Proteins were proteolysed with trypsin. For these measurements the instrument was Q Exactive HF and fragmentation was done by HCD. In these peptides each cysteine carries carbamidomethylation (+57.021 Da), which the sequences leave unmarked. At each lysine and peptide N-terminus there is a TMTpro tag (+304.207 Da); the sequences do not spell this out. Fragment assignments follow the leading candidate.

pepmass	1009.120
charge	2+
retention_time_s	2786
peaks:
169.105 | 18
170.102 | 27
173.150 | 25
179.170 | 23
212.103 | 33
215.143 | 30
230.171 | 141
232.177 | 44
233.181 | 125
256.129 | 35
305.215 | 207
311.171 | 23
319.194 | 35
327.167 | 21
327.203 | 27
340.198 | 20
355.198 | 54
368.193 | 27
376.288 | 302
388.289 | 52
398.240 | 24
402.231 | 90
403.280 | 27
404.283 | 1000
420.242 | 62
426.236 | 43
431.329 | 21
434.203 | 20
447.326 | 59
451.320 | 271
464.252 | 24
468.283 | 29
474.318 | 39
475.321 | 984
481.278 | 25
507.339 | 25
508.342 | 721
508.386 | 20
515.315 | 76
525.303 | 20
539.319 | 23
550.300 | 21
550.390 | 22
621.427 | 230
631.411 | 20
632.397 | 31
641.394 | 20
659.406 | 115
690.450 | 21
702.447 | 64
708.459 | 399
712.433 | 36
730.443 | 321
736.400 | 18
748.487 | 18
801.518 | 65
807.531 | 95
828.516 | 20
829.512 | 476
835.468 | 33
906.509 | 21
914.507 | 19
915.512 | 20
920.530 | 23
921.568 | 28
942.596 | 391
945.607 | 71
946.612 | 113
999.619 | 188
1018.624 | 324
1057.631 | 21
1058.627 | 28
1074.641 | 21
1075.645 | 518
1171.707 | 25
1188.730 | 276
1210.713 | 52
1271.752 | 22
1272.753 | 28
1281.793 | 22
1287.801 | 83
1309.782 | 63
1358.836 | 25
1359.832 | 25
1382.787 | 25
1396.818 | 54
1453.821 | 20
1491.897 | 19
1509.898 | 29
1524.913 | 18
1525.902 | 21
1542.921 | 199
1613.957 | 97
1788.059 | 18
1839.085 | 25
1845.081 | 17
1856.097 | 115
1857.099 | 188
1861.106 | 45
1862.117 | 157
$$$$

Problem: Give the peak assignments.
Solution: 212.103 -> PN internal | 256.129 -> APS internal | 305.215 -> intact tag | 311.171 -> PNV internal | 327.167 -> APSA internal | 355.198 -> PSAV internal | 368.193 -> GPNV internal | 376.288 -> a1 | 404.283 -> b1 | 447.326 -> a2 | 451.320 -> y1 | 468.283 -> PSAVL internal | 475.321 -> b2 | 508.342 -> y2 | 525.303 -> PSAVLG internal | 621.427 -> y3 | 631.411 -> a4 | 641.394 -> b4-H2O | 659.406 -> b4 | 690.450 -> y4-H2O | 702.447 -> a5 | 708.459 -> y4 | 712.433 -> b5-H2O | 730.443 -> b5 | 801.518 -> a6 | 807.531 -> y5 | 829.512 -> b6 | 921.568 -> y6 | 942.596 -> b7 | 999.619 -> b8 | 1018.624 -> y7 | 1057.631 -> y8-H2O | 1058.627 -> y8-NH3 | 1075.645 -> y8 | 1171.707 -> y9-NH3 | 1188.730 -> y9 | 1210.713 -> b10 | 1281.793 -> a11 | 1287.801 -> y10 | 1309.782 -> b11 | 1358.836 -> y11 | 1359.832 -> y11 iso1 | 1396.818 -> b12 | 1491.897 -> b13-H2O | 1509.898 -> b13 | 1524.913 -> y13-H2O | 1525.902 -> y13-NH3 | 1542.921 -> y13 | 1613.957 -> y14

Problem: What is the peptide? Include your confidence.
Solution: VAPSAVLGPNVSIGK (confidence 0.99)

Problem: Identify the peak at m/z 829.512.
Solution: What appears at m/z 829.512 is b6, namely the first 6 residues (VAPSAV), charge 1+.